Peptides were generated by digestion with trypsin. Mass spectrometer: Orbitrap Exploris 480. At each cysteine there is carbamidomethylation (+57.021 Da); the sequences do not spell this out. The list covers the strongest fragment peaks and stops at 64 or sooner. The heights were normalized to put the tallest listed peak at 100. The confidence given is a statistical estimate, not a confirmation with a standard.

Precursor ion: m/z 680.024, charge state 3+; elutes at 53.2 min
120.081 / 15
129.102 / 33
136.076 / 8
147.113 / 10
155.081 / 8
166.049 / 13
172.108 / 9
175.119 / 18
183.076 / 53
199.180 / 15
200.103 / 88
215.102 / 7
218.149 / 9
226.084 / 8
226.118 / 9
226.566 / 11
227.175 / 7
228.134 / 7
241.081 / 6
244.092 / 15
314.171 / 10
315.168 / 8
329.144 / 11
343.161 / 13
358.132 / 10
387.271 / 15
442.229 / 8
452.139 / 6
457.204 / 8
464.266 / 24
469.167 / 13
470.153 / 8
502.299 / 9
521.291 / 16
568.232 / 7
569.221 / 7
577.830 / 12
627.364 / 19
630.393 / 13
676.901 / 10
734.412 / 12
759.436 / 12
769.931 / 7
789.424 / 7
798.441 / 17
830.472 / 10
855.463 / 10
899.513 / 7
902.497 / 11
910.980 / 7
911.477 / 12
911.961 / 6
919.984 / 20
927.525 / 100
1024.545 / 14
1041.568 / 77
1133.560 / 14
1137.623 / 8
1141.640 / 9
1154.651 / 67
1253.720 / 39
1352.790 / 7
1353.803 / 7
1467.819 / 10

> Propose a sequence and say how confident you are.
AQENGADVVINPAEKDLVR
Match probability: 99%

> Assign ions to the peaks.
y1 +R = 175.119, y3 +LV = 387.271, y4 +D = 502.299, y5 +K = 630.393, y6 +E = 759.436, y7 +A = 830.472, y8 +P = 927.525, y8++ = 464.266, y9 +N = 1041.568, y9++ = 521.291, y10 +I = 1154.651, y10++ = 577.830, y11 +V = 1253.720, y11++ = 627.364, y12 +V = 1352.790, y12++ = 676.901, y13 +D = 1467.819, y13++ = 734.412, y14++ +A = 769.931, y15++ +G = 798.441, y16++ +N = 855.463, y17++ +E = 919.984, b2 +AQ = 200.103, b3 +E = 329.144, y9-NH3 = 1024.545, y10-NH3 = 1137.623, y17-H2O++ = 910.980, y17-NH3++ = 911.477, b2-NH3 = 183.076, a2 = 172.108, int. DV = 215.102, int. EN-H2O = 226.084, int. IN = 228.134, int. EN = 244.092, int. DVV = 314.171, int. GADV = 343.161, int. NGAD = 358.132, y12 isotope = 1353.803

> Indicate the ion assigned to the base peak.
m/z 927.525 represents y8, namely the last 8 residues (PAEKDLVR), charge 1+.

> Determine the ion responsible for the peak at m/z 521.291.
The peak at m/z 521.291 belongs to y9++, i.e. the last 9 residues (NPAEKDLVR), charge 2+.

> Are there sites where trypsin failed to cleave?
1 in total, after K15.